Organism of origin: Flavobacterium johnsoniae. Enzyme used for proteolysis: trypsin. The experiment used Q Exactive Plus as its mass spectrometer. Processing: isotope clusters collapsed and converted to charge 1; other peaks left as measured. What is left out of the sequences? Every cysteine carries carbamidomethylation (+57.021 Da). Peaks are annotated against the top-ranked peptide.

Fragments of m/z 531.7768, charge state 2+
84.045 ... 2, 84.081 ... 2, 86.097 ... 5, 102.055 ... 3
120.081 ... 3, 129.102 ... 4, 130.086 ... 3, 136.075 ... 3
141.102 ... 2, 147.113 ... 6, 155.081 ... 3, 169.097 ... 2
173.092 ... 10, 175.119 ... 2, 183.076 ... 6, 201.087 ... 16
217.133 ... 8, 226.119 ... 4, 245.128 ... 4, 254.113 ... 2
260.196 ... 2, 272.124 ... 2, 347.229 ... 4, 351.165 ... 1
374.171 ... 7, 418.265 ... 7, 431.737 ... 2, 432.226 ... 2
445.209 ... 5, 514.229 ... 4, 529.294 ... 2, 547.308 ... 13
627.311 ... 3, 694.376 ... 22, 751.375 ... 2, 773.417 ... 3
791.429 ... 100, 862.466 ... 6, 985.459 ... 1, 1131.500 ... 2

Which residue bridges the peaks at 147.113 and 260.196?
The residue matching the gap of 113.083 is leucine or isoleucine (L/I), residue mass 113.084.

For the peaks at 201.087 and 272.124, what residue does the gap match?
The observed gap, 71.037, agrees with the residue mass of alanine (A), 71.037.

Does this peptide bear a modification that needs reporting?
No modifications to list.

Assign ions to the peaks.
84.045 [E-H2O immonium]; 84.081 [K-NH3 immonium]; 86.097 [L/I immonium]; 102.055 [a1]; 120.081 [F immonium]; 129.102 [y1-H2O]; 130.086 [y1-NH3]; 141.102 [internal AP-CO]; 147.113 [y1]; 169.097 [internal AP]; 173.092 [a2]; 183.076 [b2-H2O]; 201.087 [b2]; 217.133 [internal PF-CO]; 245.128 [internal PF]; 254.113 [b3-H2O]; 260.196 [y2]; 272.124 [b3]; 347.229 [y3]; 351.165 [b4-H2O]; 374.171 [internal PFE]; 418.265 [y4]; 431.737 [y8(2+)]; 445.209 [internal APFE]; 529.294 [y5-H2O]; 547.308 [y5]; 694.376 [y6]; 773.417 [y7-H2O]; 791.429 [y7]; 862.466 [y8]

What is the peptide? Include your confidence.
EAAPFEASIK
Confidence in the match: 0.99
Alternatives: nothing close